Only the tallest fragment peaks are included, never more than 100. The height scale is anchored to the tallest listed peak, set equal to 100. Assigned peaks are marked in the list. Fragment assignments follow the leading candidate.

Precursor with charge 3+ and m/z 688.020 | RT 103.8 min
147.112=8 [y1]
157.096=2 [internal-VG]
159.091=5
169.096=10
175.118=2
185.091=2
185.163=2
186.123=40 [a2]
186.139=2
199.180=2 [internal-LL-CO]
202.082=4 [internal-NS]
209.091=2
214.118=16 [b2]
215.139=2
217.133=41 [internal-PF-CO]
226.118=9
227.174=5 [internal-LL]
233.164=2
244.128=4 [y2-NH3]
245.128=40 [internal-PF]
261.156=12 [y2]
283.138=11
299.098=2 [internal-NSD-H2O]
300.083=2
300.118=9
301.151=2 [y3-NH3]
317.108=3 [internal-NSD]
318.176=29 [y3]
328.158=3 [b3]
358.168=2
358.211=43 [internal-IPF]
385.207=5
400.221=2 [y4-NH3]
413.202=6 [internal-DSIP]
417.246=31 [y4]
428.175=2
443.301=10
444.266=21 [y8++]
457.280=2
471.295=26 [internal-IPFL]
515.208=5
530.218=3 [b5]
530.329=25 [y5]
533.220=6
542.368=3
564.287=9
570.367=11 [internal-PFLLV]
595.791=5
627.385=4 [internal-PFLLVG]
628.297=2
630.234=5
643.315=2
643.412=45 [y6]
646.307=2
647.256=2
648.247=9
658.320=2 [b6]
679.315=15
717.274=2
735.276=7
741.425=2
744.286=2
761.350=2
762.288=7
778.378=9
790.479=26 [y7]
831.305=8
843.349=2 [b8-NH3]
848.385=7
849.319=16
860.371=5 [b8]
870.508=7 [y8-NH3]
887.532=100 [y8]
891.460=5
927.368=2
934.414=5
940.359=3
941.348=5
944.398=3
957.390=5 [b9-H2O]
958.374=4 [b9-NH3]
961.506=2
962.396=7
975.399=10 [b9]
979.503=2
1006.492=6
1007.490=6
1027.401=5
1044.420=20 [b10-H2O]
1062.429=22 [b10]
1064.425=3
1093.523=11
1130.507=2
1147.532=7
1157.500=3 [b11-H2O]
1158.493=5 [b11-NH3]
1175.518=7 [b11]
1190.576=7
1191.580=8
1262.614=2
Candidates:
1. NVNSDKSDDSIPFLLVGNK [confident]
Modified residues: none
Elemental formula: C89H144N24O32
Theoretical neutral mass: 2061.0378 Da
Explained intensity: 69%
Cleavages seen: 15 of 18
Observed mass: 2061.038 Da
Order taken from the database: N1-V2, S4-D5, S7-D8

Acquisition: Taxon: Mytilus edulis. Sample conditions: material: digestive gland mitochondria; extract: phosphoprotein enrichment; treatment: hypoxia-reoxygenation (10 min anoxia, 15 min reoxygenation). The protease used was trypsin. Acquisition was done on Q Exactive.